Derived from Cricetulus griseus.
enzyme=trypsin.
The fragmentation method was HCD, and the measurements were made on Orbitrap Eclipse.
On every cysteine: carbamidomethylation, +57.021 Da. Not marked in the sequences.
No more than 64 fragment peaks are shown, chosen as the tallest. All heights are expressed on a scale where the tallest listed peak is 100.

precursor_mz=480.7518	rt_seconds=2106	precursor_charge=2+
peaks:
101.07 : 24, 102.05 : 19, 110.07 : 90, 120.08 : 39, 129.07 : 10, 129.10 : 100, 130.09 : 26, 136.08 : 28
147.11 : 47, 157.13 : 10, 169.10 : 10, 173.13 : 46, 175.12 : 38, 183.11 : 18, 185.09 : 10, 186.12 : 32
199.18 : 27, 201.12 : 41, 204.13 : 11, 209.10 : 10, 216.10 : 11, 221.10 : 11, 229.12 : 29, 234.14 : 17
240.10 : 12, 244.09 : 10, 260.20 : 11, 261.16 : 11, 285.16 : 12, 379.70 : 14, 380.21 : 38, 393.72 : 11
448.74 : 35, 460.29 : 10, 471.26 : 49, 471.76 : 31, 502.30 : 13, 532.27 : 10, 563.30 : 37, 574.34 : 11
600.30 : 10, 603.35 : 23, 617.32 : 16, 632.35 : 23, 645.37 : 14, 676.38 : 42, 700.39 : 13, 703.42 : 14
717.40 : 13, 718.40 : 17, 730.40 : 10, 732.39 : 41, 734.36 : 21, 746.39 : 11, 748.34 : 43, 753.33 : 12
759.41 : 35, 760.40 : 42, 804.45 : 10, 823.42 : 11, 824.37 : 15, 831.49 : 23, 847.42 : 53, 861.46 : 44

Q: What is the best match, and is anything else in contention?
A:
#1 LDETGNALK | very strong, 99%

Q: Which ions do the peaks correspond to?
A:
imm(E)	102.05
y1-H2O	129.10
y1-NH3	130.09
y1	147.11
a2	201.12
b2	229.12
y2	260.20
y5	502.30
y6	603.35
y7	732.39
y8	847.42

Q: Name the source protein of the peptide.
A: DNA topoisomerase 2-alpha (TOP2A, P41515), residues 278 to 286.